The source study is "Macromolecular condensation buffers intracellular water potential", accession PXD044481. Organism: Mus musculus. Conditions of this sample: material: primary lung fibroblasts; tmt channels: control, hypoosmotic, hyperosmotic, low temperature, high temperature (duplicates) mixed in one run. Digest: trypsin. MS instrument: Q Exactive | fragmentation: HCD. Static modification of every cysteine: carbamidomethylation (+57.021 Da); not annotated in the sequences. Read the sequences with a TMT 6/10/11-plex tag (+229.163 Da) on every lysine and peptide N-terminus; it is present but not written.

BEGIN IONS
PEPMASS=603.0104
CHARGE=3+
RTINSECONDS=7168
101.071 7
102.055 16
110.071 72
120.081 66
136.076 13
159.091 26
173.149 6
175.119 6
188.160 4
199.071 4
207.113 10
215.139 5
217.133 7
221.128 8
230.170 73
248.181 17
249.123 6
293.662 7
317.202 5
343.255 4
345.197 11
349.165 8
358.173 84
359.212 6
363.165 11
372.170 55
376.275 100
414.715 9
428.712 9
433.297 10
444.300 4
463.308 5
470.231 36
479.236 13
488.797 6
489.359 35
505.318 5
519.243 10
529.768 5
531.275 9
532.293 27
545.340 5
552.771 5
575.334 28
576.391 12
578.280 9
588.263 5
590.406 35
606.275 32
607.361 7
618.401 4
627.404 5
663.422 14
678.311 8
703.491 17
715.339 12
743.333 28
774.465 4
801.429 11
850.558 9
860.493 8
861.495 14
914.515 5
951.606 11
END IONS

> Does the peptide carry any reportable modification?
No modifications to list.

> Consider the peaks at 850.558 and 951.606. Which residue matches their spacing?
The distance between the peaks is 101.048, which fits the residue mass of threonine (T), 101.048.

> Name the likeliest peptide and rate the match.
ECSHITFLTIK
How sure: 0.99

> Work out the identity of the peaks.
376.275 (y_1), 489.359 (y_2), 590.406 (y_3), 703.491 (y_4), 850.558 (y_5), 951.606 (y_6), 359.212 (b_1), 519.243 (b_2), 606.275 (b_3), 743.333 (b_4), 372.170 (b_4^2), 428.712 (b_5^2), 479.236 (b_6^2), 552.771 (b_7^2), 588.263 (b_3-H2O), 363.165 (b_4-H2O^2), 470.231 (b_6-H2O^2), 578.280 (a_3), 715.339 (a_4), 215.139 (internal IT), 221.128 (internal TF-CO), 249.123 (internal TF), 102.055 (immonium E), 110.071 (immonium H), 120.081 (immonium F), 230.170 (whole tag)